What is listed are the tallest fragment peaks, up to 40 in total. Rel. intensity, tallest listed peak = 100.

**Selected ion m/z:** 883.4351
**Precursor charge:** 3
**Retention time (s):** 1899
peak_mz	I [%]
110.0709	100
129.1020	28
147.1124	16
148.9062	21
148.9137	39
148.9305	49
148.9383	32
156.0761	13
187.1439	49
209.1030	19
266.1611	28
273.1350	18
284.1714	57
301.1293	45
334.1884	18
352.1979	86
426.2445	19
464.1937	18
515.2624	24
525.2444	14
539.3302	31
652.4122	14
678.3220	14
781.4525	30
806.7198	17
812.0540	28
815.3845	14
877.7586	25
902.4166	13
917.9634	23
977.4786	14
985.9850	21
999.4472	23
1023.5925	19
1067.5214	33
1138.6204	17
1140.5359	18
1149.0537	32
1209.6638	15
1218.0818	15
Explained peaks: 147.1124 y_1+, 284.1714 y_2+, 426.2445 y_4+, 539.3302 y_5+, 652.4122 y_6+, 781.4525 y_7+, 1023.5925 y_9+, 1138.6204 y_10+, 1209.6638 y_11+, 985.9850 y_17++, 1067.5214 y_18++, 1149.0537 y_19++, 812.0540 y_20+++, 352.1979 b_3+, 515.2624 b_4+, 678.3220 b_5+, 815.3845 b_6+, 902.4166 b_7+, 525.2444 b_8++, 129.1020 y_1-H2O+, 266.1611 y_2-H2O+, 977.4786 y_17-NH3++, 1140.5359 y_19-NH3++, 334.1884 b_3-H2O+, 187.1439 a_2+, 877.7586 p-NH3+++, 209.1030 int(AH), 273.1350 int(HY-CO), 301.1293 int(HY), 464.1937 int(HYY), 110.0709 imm(H)
Peptide: TIHYYHSFFNEADNKEIIAAHK
Est. probability: 0.50
Close rivals: TIHYYHSFFNEADNKELIAAHK (0.50)
Mass alone cannot separate the I and L versions.

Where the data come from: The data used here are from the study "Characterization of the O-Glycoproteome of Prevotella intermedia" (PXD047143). Species: Prevotella intermedia ATCC 25611 = DSM 20706. The protein sample was treated with trypsin for digestion. Note that the instrument was Orbitrap Fusion Lumos.